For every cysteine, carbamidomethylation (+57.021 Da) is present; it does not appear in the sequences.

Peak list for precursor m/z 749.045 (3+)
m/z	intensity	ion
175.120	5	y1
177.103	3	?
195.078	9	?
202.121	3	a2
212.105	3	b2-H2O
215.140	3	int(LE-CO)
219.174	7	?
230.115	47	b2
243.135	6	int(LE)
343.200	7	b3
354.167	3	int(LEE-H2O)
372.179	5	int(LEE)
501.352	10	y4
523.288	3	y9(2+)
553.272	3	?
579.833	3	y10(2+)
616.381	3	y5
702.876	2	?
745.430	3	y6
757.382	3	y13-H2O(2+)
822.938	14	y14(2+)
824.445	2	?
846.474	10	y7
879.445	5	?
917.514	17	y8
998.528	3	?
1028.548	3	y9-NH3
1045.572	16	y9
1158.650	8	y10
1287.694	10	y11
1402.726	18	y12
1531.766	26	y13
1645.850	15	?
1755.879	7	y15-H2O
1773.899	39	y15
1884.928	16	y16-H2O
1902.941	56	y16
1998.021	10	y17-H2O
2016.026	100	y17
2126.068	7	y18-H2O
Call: TQLEELEDELQATEDAK(+14.02)LR - good, 85%
Formula: C94H157N25O38
Monoisotopic mass: 2244.1121 Da
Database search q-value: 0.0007
Residues the ladder does not order: T1-Q2, A16-L18

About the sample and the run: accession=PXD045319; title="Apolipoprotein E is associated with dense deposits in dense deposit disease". Taxon: Homo sapiens. Sample details: material: laser-microdissected glomeruli (FFPE kidney biopsy); clinical group: dense deposit disease. Peptides were produced with trypsin as the protease.